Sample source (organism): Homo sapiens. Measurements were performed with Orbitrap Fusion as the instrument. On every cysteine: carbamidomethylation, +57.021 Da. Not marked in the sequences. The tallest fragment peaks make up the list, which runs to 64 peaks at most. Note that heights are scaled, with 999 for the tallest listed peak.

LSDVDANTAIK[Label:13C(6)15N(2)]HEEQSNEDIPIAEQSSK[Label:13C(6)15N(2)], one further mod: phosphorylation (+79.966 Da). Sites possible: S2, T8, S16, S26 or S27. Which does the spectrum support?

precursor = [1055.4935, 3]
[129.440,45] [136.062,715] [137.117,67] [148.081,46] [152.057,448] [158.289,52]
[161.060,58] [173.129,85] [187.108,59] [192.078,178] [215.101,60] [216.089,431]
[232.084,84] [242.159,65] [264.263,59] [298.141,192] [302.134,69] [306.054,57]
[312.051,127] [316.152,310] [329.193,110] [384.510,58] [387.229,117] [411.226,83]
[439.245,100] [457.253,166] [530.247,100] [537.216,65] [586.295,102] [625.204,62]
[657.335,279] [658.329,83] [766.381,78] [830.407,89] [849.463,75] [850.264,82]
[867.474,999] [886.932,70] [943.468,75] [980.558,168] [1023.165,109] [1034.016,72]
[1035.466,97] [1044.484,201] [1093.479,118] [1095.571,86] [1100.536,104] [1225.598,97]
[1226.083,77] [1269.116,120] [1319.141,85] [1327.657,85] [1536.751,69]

The location is S16: LSDVDANTAIK[Label:13C(6)15N(2)]HEEQS[Phospho]NEDIPIAEQSSK[Label:13C(6)15N(2)]. S16 accounts for b14²⁺ at 766.381 and b15²⁺ at 830.407, which T8 cannot do. The ion evidence from y6 at 657.335, y8 at 867.474 and y9 at 980.558 matches a modified S16 and not a modification on S26. The observation of y6 at 657.335, y8 at 867.474 and y9 at 980.558 is consistent with S16 and inconsistent with S27.

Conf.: confident
Fragment annotation:
137.117 → y1-H2O
173.129 → a2
187.108 → DV-CO internal
215.101 → DV internal
242.159 → y2
298.141 → b3-H2O
302.134 → SDV internal
316.152 → b3
329.193 → y3
411.226 → PIAE internal
439.245 → y4-H2O
457.253 → y4
530.247 → b5
586.295 → y5
657.335 → y6
658.329 → y6+i
766.381 → b14²⁺
830.407 → b15²⁺
849.463 → y8-H2O
867.474 → y8
980.558 → y9
1034.016 → y18-H3PO4²⁺
1035.466 → b18²⁺
1095.571 → y10
1100.536 → b20-H3PO4²⁺
1225.598 → y21²⁺
1226.083 → y21²⁺+i
1269.116 → y23-H3PO4²⁺